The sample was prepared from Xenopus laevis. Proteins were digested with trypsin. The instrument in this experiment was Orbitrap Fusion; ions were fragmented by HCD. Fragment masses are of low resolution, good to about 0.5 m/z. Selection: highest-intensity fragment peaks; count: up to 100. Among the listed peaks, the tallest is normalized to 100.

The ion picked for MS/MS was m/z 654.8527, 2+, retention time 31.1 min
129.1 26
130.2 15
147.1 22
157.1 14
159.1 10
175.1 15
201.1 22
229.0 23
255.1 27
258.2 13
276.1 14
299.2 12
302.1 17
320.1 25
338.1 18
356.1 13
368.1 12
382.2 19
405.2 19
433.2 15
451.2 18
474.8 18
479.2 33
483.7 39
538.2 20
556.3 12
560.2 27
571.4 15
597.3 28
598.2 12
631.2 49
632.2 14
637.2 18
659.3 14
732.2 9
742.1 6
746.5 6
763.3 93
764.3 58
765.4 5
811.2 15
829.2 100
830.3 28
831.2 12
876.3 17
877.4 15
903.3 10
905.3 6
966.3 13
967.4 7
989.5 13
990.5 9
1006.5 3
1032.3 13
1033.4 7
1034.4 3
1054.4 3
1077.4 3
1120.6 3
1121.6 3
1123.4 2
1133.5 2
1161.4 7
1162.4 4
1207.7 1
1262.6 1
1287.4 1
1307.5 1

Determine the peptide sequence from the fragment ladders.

Precursor m/z 654.8527 at 2+ works out to 1307.691 Da neutral mass.

Reading from the C-terminal end, the y series starts at water plus a proton (19.018):
y1 175.1: +156.1 = R
y2 338.1: +163.0 = Y
y ion 763.3: +425.2 = residues left unassigned
y ion 876.3: +113.0 = L/I
y ion 989.5: +113.2 = L/I
y ion 1120.6: +131.1 = M
y ion 1207.7: +87.1 = S
The last y ion falls 101.0 short of MH+, which corresponds to T

b series read N-terminus first; origin at a proton (1.007):
b ion 320.1: +319.1 = a gap that could be R + Y
b ion 433.2: +113.1 = L/I

Putting the steps together: TSMLL{425.2}YR. This is not a full sequence. L is written for L/I.

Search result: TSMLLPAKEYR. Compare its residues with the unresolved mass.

425.2 = PAKE (calculated 425.227)
Calculated mass 1307.691 Da; observed 1307.691 Da.

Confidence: 99%
Labelled peaks: y1+ 175.1, y2+ 338.1, y6+ 763.3, y6++ 382.2, y7+ 876.3, y8+ 989.5, y9+ 1120.6, y10+ 1207.7, b3+ 320.1, b4+ 433.2, y1-H2O+ 157.1, y6-NH3+ 746.5, b3-H2O+ 302.1, a4+ 405.2, y6+ M+1 764.3, y8+ M+1 990.5